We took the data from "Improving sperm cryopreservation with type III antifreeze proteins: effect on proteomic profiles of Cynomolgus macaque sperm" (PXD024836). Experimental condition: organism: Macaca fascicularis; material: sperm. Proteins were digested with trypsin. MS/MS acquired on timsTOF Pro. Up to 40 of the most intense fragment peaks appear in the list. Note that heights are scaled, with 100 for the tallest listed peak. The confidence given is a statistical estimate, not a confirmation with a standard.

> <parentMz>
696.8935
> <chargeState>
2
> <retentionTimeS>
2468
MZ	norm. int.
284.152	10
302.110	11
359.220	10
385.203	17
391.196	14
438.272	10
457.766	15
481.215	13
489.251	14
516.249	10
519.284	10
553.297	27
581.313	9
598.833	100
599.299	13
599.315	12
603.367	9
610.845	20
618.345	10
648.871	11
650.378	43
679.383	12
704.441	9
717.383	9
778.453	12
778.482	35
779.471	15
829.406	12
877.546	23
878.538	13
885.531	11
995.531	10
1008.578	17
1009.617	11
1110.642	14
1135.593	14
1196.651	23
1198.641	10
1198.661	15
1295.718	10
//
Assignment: PVSTMVKGLYGIK, very strong, 99%
Molecular formula: C64H109N15O17S
Precursor mass error: -8.8 ppm
Explained intensity: 43%
Specificity: one end was not made by the enzyme
Order not shown by the fragments: G8-K13
Peak labels: 650.378 = y6; 778.482 = y7; 877.546 = y8; 1008.578 = y9; 1196.651 = y11; 598.833 = y11^2+; 1295.718 = y12; 284.152 = b3; 385.203 = b4; 516.249 = b5